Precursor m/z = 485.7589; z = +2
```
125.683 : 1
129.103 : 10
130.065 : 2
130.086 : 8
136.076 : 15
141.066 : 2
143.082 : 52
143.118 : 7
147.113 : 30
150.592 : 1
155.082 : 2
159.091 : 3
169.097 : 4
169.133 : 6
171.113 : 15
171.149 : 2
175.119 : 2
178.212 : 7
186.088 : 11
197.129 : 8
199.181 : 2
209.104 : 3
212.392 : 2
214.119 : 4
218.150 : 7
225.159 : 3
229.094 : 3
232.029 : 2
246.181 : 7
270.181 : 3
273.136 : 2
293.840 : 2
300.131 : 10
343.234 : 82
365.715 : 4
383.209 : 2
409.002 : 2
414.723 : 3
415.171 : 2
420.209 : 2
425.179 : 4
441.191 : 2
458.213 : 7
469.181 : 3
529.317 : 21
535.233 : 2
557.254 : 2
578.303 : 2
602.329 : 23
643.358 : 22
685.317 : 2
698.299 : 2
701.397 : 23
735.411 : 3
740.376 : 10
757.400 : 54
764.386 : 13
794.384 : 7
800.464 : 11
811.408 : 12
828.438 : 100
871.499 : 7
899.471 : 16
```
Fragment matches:
  147.113 y1 +K
  246.181 y2 +V
  343.234 y3 +P
  529.317 y4 +W
  643.358 y5 +N
  757.400 y6 +N
  828.438 y7 +A
  414.723 y7(2+)
  899.471 y8 +A
  143.082 b2 +AA
  214.119 b3 +A
  129.103 y1-18
  130.086 y1-17
  740.376 y6-17
  811.408 y7-17
  425.179 b5-17
  169.133 internal PV-28
  186.088 internal AN
  197.129 internal PV
  229.094 internal NN
  300.131 internal ANN
  383.209 internal WPV
  415.171 internal NNW
  159.091 Imm-W
Top hit: AAANNWPVK
How sure: high
Modified residues: none
Calculated mass: 969.5032 Da
Precursor error: +0.0 ppm
Cleavages seen: 8 of 8
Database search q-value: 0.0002
Observed mass: 969.503 Da
Order taken from the database: none

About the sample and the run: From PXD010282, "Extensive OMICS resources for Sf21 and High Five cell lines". The study covers Spodoptera frugiperda and Trichoplusia ni. Experimental condition: strain: High Five; material: cells; extract: tryptic peptides, high pH reversed-phase prefractionated; method: MaxQuant Andromeda peak list, HCD FTMS. Proteolytic enzyme: trypsin. Fragment m/z values are singly charged equivalents where a charge could be assigned, and as recorded otherwise.